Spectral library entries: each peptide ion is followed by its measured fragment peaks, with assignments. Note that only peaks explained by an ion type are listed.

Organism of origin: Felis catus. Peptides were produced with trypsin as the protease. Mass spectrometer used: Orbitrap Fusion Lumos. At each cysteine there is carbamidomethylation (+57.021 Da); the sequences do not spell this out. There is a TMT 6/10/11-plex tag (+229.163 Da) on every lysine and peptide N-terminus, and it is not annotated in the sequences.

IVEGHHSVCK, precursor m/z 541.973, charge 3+
110.0711 676 immonium H
225.0980 106 int HS
230.1700 234 cleaved tag
315.2592 68 a1
343.2542 133 b1
376.2756 222 y1
383.2263 59 b5 2+
421.2313 224 y5-H2O 2+
430.2363 346 y5 2+
442.3225 106 b2
442.7505 67 b6-H2O 2+
451.7558 166 b6 2+
486.2665 204 b7-H2O 2+
495.2718 234 b7 2+
535.8008 75 b8-H2O 2+
535.9693 626 prec-H2O 3+
536.3059 682 y2
571.3647 227 b3
628.3860 489 b4
635.3743 453 y3
722.4059 999 y4
737.4499 529 a5
765.4445 828 b5
859.4643 107 y5
Confidence: very strong, 99%

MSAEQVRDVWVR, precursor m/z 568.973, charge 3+
158.0919 156 y1-NH3
159.0914 212 immonium W
175.1187 626 y1
230.1698 727 cleaved tag
361.2119 149 b1
460.2662 164 y3
519.2798 266 b3
529.2969 264 y8 2+
573.7925 527 b8 2+
623.3272 333 b9 2+
648.3215 524 b4
672.8539 241 y11 2+
674.3625 324 y5
716.3663 999 b10 2+
765.8984 282 b11 2+
776.3813 318 b5
912.4963 174 y7-NH3
Confidence: very strong, 99%

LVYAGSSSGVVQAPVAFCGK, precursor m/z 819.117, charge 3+
120.0805 195 immonium F
230.1701 600 cleaved tag
376.2755 642 y1
433.2969 385 y2
442.3229 201 b2
593.3272 325 y3
676.4244 197 b4
733.4425 287 b5
740.3964 437 y4
811.4330 377 y5
994.5426 191 b8
1007.5546 999 y7
1051.5603 551 b9
1150.6274 318 b10
Confidence: very strong, 99%